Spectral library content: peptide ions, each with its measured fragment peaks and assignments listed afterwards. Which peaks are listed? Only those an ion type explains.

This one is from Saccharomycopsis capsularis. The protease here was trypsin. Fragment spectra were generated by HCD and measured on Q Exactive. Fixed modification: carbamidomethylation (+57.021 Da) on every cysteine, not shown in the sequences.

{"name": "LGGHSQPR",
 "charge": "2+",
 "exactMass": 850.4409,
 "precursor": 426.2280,
 "mz": [110.071,112.088,158.092,167.092,171.113,175.119,176.125,195.088,252.110,255.145,272.173,303.659,312.664,337.198,341.172,360.679,365.190,369.686,400.229,417.221,487.263,624.323,681.339,738.359],
 "rel_int": [100,6,6,10,12,23,5,18,11,21,22,20,54,15,14,18,12,53,14,8,85,6,16,35],
 "annotation": ["immonium H","immonium R-17","y1-17","GH-28 internal","b2","y1","y1 M+1","GH internal","GGH internal","y2-17","y2","y5-18(2+)","y5(2+)","a4","y6(2+)","y7-18(2+)","b4","y7(2+)","y3","precursor-18(2+)","y4","y5","y6","y7"]}
Conf.: confident, 99%

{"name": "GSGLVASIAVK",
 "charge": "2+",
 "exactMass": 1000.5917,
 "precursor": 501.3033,
 "mz": [117.066,127.050,129.102,130.086,143.117,145.060,147.112,171.112,173.128,184.071,185.129,201.122,202.082,240.134,246.180,254.149,258.144,272.160,284.196,287.170,297.155,315.166,317.217,341.217,343.197,371.228,396.220,430.301,492.294,517.333,588.369,687.436],
 "rel_int": [17,27,40,33,98,27,60,33,11,87,12,30,37,13,31,22,23,37,14,92,13,34,35,9,54,15,7,17,14,23,100,96],
 "annotation": ["a2","b2-18","y1-18","y1-17","GL-28 internal","b2","y1","GL internal","SI-28 internal","b3-18","IA internal","SI internal","b3","SGL-18 internal","y2","ASI-18 internal","SGL internal","ASI internal","LVA internal","a4","b4-18","b4","y3","GLVA internal","ASIA internal","LVAS internal","b5-18","y4","precursor-18(2+)","y5","y6","y7"]}
Conf.: confident, 99%